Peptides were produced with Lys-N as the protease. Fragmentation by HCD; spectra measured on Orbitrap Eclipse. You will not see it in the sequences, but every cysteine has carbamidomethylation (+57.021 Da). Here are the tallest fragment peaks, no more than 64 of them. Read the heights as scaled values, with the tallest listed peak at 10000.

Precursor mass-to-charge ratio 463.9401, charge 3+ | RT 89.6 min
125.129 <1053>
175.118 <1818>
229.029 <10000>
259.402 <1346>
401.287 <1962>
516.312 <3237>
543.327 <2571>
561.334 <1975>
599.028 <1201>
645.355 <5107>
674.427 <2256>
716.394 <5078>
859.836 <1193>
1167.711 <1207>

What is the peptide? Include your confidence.
1. KAFLTLAEDILR	99%

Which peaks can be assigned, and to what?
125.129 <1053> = none
175.118 <1818> = y1
229.029 <10000> = none
259.402 <1346> = none
401.287 <1962> = y3
516.312 <3237> = y4
543.327 <2571> = b5-H2O
561.334 <1975> = b5
599.028 <1201> = none
645.355 <5107> = y5
674.427 <2256> = b6
716.394 <5078> = y6
859.836 <1193> = none
1167.711 <1207> = none

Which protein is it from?
Ras-related protein Rab-10 (RAB10, P61026), residues 161 to 172.

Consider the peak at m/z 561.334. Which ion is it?
The peak at m/z 561.334 comes from b5, that is, the first 5 residues (KAFLT), charge 1+.